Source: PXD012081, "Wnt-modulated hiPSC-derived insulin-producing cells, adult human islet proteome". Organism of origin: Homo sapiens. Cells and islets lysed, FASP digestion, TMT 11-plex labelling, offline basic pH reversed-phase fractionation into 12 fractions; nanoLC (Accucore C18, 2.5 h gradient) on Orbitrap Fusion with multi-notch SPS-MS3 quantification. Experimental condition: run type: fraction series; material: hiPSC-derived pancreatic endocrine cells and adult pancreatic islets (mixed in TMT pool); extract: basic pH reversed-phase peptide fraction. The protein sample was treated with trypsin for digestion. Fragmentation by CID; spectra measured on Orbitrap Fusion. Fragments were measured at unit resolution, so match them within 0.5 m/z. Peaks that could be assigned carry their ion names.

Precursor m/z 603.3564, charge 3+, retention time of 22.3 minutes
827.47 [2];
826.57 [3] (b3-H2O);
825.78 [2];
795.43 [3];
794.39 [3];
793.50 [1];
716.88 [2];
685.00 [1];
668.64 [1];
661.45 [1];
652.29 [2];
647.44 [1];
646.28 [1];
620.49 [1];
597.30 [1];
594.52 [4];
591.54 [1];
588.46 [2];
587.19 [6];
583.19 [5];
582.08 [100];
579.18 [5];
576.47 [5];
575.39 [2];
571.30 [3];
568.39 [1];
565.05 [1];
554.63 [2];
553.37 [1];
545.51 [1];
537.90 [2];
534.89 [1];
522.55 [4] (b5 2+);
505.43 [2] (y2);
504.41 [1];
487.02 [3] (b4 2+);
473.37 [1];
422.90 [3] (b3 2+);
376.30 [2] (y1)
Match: [TMT6plex]-K[TMT6plex]QEQALM[Oxidation]EK[TMT6plex] (prob. 99%)
Molecular formula: C70[13C]12H141N16[15N]3O23S
Order not shown by the fragments: K1-E3, L6-M7